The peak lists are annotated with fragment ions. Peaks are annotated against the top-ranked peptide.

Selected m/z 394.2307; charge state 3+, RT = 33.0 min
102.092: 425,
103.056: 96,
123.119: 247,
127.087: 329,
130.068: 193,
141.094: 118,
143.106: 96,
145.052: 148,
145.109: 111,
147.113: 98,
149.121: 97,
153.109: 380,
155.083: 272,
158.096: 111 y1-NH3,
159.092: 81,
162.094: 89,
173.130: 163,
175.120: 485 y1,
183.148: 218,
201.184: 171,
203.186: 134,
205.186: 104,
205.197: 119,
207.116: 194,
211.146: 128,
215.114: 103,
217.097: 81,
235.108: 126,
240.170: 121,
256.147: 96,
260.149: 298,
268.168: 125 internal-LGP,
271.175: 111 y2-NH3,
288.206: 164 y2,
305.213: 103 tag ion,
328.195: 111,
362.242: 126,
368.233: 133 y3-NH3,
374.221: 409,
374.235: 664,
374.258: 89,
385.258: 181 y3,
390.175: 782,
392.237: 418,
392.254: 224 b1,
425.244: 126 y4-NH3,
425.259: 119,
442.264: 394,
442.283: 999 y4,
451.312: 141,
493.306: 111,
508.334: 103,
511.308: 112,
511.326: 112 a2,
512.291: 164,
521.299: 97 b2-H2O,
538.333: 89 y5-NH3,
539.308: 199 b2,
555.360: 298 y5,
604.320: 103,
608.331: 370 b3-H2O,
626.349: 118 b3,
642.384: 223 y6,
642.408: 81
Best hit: [iTRAQ8plex]-SFSLGPLR [90%]
Modifications: an iTRAQ 8-plex tag on the N-terminus
Formula: C47[13C]7H89N14[15N]O14
Precursor mass error: -18.3 ppm
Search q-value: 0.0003
From protein: Interferon induced protein with tetratricopeptide repeats 5 (IFIT5, A0ABI7WJU7)
Protein positions: 198-205
Stretches of unproven order: none

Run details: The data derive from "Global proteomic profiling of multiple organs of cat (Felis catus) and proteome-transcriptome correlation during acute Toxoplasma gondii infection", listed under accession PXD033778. In terms of species, the sample is from Felis catus. The peptides come from proteins digested with trypsin. The measurements were made on TripleTOF 5600.